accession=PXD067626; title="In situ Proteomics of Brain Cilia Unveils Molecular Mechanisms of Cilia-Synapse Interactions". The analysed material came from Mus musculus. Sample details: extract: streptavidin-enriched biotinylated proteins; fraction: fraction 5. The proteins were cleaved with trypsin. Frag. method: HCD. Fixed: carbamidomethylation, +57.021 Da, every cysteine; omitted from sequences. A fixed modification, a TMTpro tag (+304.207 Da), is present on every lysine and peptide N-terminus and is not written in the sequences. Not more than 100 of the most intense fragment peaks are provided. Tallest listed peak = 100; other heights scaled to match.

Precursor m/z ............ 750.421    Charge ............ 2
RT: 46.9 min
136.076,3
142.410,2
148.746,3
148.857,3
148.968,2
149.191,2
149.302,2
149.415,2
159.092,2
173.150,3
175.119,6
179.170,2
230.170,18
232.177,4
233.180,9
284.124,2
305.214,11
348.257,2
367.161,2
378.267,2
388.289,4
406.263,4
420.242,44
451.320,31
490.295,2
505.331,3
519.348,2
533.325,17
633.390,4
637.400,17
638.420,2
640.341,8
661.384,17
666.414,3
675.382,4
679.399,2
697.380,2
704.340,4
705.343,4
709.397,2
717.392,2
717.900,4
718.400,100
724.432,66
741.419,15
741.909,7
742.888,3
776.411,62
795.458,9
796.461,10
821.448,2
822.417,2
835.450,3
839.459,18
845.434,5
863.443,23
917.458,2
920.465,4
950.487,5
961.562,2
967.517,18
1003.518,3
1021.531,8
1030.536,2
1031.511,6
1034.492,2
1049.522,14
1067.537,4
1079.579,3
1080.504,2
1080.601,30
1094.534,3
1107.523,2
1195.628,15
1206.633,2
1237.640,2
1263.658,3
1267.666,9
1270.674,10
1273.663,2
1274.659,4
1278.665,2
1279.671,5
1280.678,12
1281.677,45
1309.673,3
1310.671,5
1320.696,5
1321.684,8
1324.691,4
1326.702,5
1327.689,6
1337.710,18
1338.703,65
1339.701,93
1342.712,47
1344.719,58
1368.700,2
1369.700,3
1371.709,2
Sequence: DIQDSWK - very strong
Mods: only the fixed ones
Elemental formula: C55[13C]14H108N12[15N]4O20
Calculated mass: 1498.8277 Da
Explained intensity: 38%
Cleavages seen: 6 of 6
Source protein: Alpha-N-acetylgalactosaminidase (Naga, Q9QWR8)
Position in protein: 217-223
Species: Mus musculus
Observed mass: 1498.827 Da
Order taken from the database: none
Ions assigned:
ion	m/z
y3	724.432
b4	776.411
b1	420.242
y1	451.320
y6	1080.601
b5	863.443
y5	967.517
y4	839.459
b2	533.325
y2	637.400
b3	661.384
precursor-H2O++	741.419
b6	1049.522
cleaved tag	305.214
a6	1021.531
precursor-NH3++	741.909
b6-H2O	1031.511
b5-H2O	845.434
y5-NH3	950.487
a3	633.390
a2	505.331
a5	835.450
y4-H2O	821.448
Imm-W	159.092